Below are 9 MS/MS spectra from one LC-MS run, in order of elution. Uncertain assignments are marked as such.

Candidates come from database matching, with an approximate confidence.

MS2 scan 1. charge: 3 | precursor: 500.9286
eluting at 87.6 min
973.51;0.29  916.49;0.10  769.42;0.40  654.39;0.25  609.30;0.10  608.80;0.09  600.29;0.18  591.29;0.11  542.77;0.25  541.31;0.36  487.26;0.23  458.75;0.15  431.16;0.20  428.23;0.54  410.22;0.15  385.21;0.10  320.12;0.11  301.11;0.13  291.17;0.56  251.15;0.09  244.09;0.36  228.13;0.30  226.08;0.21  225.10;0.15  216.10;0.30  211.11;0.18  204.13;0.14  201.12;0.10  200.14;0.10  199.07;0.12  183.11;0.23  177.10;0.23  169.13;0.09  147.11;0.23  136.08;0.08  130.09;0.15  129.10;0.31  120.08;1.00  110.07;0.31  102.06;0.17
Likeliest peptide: [Carbamyl]-KINEGFDLLHSGK
Reliability: 0.90
Calculated mass: 1499.7732 Da
Explained intensity: 85%
Cleavages seen: 10 of 12
Annotated peaks:
102.06	imm. E
110.07	imm. H
120.08	imm. F
129.10	y1-H2O
130.09	y1-NH3
147.11	y1
200.14	internal IN-CO
204.13	y2
216.10	internal NE-CO
225.10	internal HS
226.08	internal NE-H2O
228.13	internal IN
244.09	internal NE
251.15	internal LH
291.17	y3
301.11	internal NEG
320.12	internal GFD
385.21	y7(2+)
410.22	y4-H2O
428.23	y4
458.75	y8(2+)
487.26	y9(2+)
541.31	y5
542.77	y10-H2O(2+)
600.29	y11-NH3(2+)
608.80	y11(2+)
609.30	y11(2+) iso1
654.39	y6
769.42	y7
916.49	y8
973.51	y9

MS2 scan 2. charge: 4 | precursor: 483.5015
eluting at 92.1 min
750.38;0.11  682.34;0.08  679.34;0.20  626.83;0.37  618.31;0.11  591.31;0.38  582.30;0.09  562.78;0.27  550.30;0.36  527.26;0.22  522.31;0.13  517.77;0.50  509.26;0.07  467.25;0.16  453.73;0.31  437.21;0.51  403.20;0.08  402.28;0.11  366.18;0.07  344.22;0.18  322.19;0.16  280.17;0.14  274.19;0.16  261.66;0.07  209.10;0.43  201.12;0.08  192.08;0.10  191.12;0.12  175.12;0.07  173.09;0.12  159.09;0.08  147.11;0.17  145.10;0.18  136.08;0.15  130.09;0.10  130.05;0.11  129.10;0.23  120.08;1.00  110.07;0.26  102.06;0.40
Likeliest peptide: AHLDIEAFTMDREVRK
Reliability: 0.99
Calculated mass: 1929.9731 Da
Explained intensity: 74%
Cleavages seen: 11 of 15
From protein: Argininosuccinate synthase (ASS1, P00966)
Annotated peaks:
102.06	imm. E
110.07	imm. H
120.08	imm. F
129.10	y1-H2O
130.09	y1-NH3
147.11	y1
209.10	b2
322.19	b3
344.22	y5(2+)
366.18	internal HLD
402.28	y3
403.20	y13(4+)
437.21	b4
467.25	y7(2+)
509.26	y8-NH3(2+)
517.77	y8(2+)
522.31	a5
550.30	b5
582.30	y9-H2O(2+)
591.31	y9(2+)
618.31	y10-NH3(2+)
626.83	y10(2+)
679.34	b6
682.34	y11-H2O(2+)
750.38	b7

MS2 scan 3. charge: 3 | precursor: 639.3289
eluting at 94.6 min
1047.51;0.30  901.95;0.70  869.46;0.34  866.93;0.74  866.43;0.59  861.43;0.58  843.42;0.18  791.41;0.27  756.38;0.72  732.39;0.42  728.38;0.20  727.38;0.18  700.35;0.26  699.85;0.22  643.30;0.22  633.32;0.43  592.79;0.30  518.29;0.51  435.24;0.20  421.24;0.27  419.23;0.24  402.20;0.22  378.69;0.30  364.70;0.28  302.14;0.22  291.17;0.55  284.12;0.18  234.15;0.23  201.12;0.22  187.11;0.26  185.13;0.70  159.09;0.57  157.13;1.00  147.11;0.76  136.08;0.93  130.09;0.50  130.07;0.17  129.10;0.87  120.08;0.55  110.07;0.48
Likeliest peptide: IAYDRHLWEVDVQGSK
Reliability: 0.99
Calculated mass: 1914.9588 Da
Explained intensity: 84%
Cleavages seen: 13 of 15
From protein: Argininosuccinate lyase (ASL, P04424)
Annotated peaks:
110.07	imm. H
129.10	y1-H2O
130.09	y1-NH3
136.08	imm. Y
147.11	y1
157.13	a2
159.09	imm. W
185.13	b2
234.15	y2
291.17	y3
378.69	b6(2+)
402.20	y4-NH3
419.23	y4
435.24	b7(2+)
518.29	y5
592.79	b9(2+)
633.32	y6
699.85	b11(2+)
700.35	b11(2+) iso1
727.38	y12(2+)
728.38	a6
732.39	y7
756.38	b6
843.42	y8-H2O
861.43	y8
866.43	y14(2+)
866.93	y14(2+) iso1
869.46	b7
901.95	y15(2+)
1047.51	y9

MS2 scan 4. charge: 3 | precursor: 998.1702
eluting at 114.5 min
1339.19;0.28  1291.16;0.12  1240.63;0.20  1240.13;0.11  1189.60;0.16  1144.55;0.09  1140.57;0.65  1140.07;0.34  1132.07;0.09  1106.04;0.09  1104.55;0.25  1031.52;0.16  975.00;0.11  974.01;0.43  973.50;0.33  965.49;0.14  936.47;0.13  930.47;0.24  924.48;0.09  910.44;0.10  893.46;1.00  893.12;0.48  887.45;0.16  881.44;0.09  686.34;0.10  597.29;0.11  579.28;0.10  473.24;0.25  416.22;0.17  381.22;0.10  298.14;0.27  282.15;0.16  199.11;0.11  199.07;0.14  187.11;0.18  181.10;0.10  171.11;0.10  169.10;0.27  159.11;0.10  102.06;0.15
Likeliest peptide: VSEPTTVAFDVRPGGVVHSFSHNVGPGDK
Reliability: 0.90
Calculated mass: 2991.4839 Da
Explained intensity: 73%
Cleavages seen: 12 of 28
From protein: Myeloid-derived growth factor (MYDGF, Q969H8)
Annotated peaks:
102.06	imm. E
159.11	a2
169.10	b2-H2O
187.11	b2
298.14	b3-H2O
416.22	y4
473.24	y5
597.29	b6-H2O
686.34	y7
893.12	y26(3+)
893.46	y26(3+) iso1
910.44	y9
973.50	y19(2+)
974.01	y19(2+) iso1
1104.55	y21(2+)
1140.07	y22(2+)
1140.57	y22(2+) iso1
1144.55	y11
1189.60	y23(2+)
1240.13	y24(2+)
1240.63	y24(2+) iso1
1339.19	y26(2+)

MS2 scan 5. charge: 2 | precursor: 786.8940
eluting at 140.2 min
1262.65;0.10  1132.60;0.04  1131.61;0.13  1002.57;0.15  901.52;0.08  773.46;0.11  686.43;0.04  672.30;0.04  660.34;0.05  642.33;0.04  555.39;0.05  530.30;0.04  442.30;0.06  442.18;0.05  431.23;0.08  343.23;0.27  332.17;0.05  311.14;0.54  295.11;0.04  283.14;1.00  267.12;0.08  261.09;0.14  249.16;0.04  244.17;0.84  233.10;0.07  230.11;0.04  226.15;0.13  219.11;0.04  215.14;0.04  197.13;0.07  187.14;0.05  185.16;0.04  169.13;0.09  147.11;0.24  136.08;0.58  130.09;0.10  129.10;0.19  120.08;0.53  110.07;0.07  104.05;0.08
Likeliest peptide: FYMETQSMLVVPK
Reliability: 0.99
Calculated mass: 1571.7728 Da
Explained intensity: 92%
Cleavages seen: 11 of 12
From protein: Aldehyde oxidase (AOX1, Q06278)
Annotated peaks:
104.05	imm. M
120.08	imm. F
129.10	y1-H2O
130.09	y1-NH3
136.08	imm. Y
147.11	y1
169.13	internal VP-CO
197.13	internal VP
226.15	y2-H2O
230.11	internal TQ
233.10	internal ME-CO
244.17	y2
261.09	internal ME
267.12	internal YM-CO
283.14	a2
295.11	internal YM
311.14	b2
332.17	internal SML
343.23	y3
431.23	internal SMLV
442.18	b3
442.30	y4
555.39	y5
686.43	y6
773.46	y7
901.52	y8
1002.57	y9
1131.61	y10
1262.65	y11

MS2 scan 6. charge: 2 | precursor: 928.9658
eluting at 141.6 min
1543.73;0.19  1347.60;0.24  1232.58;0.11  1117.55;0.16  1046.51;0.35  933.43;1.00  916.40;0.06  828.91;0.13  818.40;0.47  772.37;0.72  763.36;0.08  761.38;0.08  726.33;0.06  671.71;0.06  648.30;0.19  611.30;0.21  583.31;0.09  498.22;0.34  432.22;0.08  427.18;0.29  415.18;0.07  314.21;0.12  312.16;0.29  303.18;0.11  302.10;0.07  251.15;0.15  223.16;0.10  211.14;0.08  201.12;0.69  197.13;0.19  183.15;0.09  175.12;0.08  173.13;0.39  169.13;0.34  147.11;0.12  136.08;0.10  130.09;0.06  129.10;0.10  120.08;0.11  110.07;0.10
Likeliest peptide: SLLPVDDAIN[Deamidated]GLSEEQR
Reliability: 0.99
Calculated mass: 1855.9163 Da
Explained intensity: 87%
Cleavages seen: 13 of 16
From protein: Isovaleryl-CoA dehydrogenase, mitochondrial (IVD, P26440)
Annotated peaks:
169.13	internal PV-CO
173.13	a2
175.12	y1
183.15	internal LP-CO
197.13	internal PV
201.12	b2
211.14	internal LP
302.10	internal DDA
303.18	y2
312.16	internal PVD
314.21	b3
415.18	internal DDAI
427.18	internal PVDD
432.22	y3
498.22	internal PVDDA
611.30	internal PVDDAI
648.30	y5
761.38	y6
763.36	y14-H2O(2+)
772.37	y14(2+)
818.40	y7
828.91	y15(2+)
916.40	y8-NH3
933.43	y8
1046.51	y9
1117.55	y10
1232.58	y11
1347.60	y12
1543.73	y14

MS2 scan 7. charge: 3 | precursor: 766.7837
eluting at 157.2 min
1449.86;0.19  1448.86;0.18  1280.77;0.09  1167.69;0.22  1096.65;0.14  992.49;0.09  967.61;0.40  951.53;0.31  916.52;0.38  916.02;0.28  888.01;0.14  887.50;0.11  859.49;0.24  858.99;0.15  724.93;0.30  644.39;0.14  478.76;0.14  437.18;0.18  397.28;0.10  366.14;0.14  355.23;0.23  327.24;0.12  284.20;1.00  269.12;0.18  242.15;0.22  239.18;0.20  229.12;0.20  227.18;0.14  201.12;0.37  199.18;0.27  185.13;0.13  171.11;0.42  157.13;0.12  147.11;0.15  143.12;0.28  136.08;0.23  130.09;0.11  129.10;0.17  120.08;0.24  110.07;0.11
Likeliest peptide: GILIAGGPGNPALAEPLIQNVRK
Reliability: 0.99
Calculated mass: 2297.3219 Da
Explained intensity: 77%
Cleavages seen: 13 of 22
From protein: Carbamoyl-phosphate synthase [ammonia], mitochondrial (CPS1, P31327)
Annotated peaks:
129.10	y1-H2O
130.09	y1-NH3
143.12	a2
147.11	y1
157.13	internal IA-CO
171.11	b2
185.13	internal IA
199.18	internal IL-CO
227.18	internal IL
242.15	internal IQ
269.12	internal PGN
284.20	b3
355.23	internal LIQ
397.28	b4
644.39	y5
724.93	y13(2+)
858.99	y16(2+)
859.49	y16(2+) iso1
887.50	y17(2+)
888.01	y17(2+) iso1
916.02	y18(2+)
916.52	y18(2+) iso1
951.53	y19(2+)
967.61	y8
1096.65	y9
1167.69	y10
1280.77	y11
1448.86	y13
1449.86	y13 iso1

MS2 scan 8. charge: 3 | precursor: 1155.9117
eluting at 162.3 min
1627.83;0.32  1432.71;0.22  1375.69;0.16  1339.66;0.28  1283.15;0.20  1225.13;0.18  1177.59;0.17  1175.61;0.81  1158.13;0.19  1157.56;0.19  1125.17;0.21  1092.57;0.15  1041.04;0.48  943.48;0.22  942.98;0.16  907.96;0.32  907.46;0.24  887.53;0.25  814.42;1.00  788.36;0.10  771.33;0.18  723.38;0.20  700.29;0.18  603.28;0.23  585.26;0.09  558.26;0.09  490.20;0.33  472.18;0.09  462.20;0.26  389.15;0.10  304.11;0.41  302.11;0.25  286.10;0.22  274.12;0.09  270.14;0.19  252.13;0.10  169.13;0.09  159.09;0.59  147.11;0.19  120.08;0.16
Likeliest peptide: TSDWLNANNVPATPVAWPSQEGQNPSLSSIRK as its M+1 isotope
Reliability: 0.35
Alternatives: TSDWLNANN[Deamidated]VPATPVAWPSQEGQNPSLSSIRK (prob. 0.35); TSDWLNAN[Deamidated]NVPATPVAWPSQEGQNPSLSSIRK (prob. 0.15)
From protein: Carbamoyl-phosphate synthase [ammonia], mitochondrial (CPS1, P31327)
Annotated peaks (top candidate):
147.11	y1
159.09	imm. W
252.13	internal PAT-H2O
270.14	internal PAT
274.12	internal DW-CO
286.10	b3-H2O
302.11	internal DW
304.11	b3
389.15	internal SDW
462.20	a4
472.18	b4-H2O
490.20	b4
585.26	b5-H2O
603.28	b5
700.29	b6-NH3
771.33	b7-NH3
788.36	b7
814.42	y15(2+)
887.53	y8
907.46	y16(2+)
907.96	y16(2+) iso1
942.98	y17(2+)
943.48	y17(2+) iso1
1041.04	y19(2+)
1175.61	y22(2+)
1627.83	y15

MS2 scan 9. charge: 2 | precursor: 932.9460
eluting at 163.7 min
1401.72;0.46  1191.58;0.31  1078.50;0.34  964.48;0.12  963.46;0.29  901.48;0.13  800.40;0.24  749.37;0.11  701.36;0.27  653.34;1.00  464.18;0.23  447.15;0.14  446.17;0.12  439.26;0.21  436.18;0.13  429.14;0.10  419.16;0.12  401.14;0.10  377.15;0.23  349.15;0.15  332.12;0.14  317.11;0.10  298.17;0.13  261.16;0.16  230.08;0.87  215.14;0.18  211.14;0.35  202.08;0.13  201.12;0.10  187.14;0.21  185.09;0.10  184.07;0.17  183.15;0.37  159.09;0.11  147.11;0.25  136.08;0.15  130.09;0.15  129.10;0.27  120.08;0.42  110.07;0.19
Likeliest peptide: NN[Deamidated]FSPIIDYFPGTHNK
Reliability: 0.80
Alternatives: N[Deamidated]NFSPIIDYFPGTHNK (prob. 0.20)
From protein: Cytochrome P450 2C9 (CYP2C9, P11712)
Annotated peaks (top candidate):
110.07	imm. H
120.08	imm. F
129.10	y1-H2O
130.09	y1-NH3
136.08	imm. Y
147.11	y1
183.15	internal PI-CO
185.09	internal SP
202.08	a2
211.14	internal PI
230.08	b2
261.16	y2
298.17	internal SPI
349.15	a3
377.15	b3
436.18	a4
439.26	internal PIID
446.17	b4-H2O
447.15	b4-NH3
464.18	b4
653.34	y6
701.36	y12(2+)
800.40	y7
963.46	y8
1078.50	y9
1191.58	y10
1401.72	y12

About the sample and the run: Sample from Homo sapiens. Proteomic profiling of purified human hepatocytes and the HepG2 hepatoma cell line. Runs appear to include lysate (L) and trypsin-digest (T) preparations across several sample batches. Precursor fragmentation: HCD.